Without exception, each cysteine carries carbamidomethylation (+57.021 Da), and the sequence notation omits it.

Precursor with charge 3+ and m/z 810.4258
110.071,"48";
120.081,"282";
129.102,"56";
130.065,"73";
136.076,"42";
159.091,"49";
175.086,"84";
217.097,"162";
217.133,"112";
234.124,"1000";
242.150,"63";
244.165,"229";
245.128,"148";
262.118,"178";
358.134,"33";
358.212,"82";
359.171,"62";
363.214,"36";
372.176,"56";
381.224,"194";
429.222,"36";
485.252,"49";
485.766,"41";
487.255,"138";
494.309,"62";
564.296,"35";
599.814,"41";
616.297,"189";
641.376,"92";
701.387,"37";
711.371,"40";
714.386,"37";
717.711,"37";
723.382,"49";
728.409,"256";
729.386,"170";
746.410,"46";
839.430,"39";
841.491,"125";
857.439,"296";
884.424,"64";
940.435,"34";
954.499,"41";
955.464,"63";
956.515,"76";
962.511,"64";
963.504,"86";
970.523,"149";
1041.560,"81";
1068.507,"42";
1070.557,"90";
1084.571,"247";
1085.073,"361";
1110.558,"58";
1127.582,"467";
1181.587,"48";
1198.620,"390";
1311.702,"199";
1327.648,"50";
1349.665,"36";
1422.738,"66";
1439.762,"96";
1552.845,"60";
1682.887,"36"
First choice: NFPFLEELQLAGNDLSFIHPK
How sure: 0.99
Calculated monoisotopic mass: 2428.2427 Da; Cleavages seen: 16 of 20; Protein: Leucine-rich repeat-containing G-protein coupled receptor 4 (LGR4, Q9BXB1); Position in protein: 79-99; Observed mass: 2428.256 Da; Residues the ladder does not order: N1-F2, L5-E7, P20-K21
Peak identities: 110.071: imm. H, 120.081: imm. F, 129.102: y1-H2O, 217.133: internal FP-CO, 234.124: a2, 242.150: internal LQ, 244.165: y2, 245.128: internal FP, 262.118: b2, 358.134: internal AGND, 358.212: internal PFL, 359.171: b3, 363.214: y3-H2O, 372.176: internal LEE, 381.224: y3, 485.252: internal SFIH, 487.255: internal PFLE, 494.309: y4, 564.296: y10 2+, 599.814: y11 2+, 616.297: internal PFLEE, 641.376: y5, 723.382: y19 3+, 728.409: y6, 729.386: internal PFLEEL, 841.491: y7, 956.515: y8, 962.511: y17 2+, 1070.557: y9, 1084.571: y19 2+, 1085.073: y19 2+ 13C, 1110.558: y10-NH3, 1127.582: y10, 1181.587: y11-NH3, 1198.620: y11, 1311.702: y12, 1422.738: y13-NH3, 1439.762: y13, 1552.845: y14

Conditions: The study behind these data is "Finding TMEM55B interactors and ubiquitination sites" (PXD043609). Sampled organism(s): Homo sapiens. The study asks how the lysosomal protein TMEM55B coordinates cellular responses to oxidative stress. GFP-tagged TMEM55B (wild type or the PPXY-motif mutant P66A) was immunoprecipitated from U2OS cells treated with or without sodium arsenite, and the interactors and ubiquitination sites of TMEM55B were identified by mass spectrometry. Peptides were produced with trypsin as the protease. Which instrument and fragmentation? Orbitrap Fusion Lumos and HCD.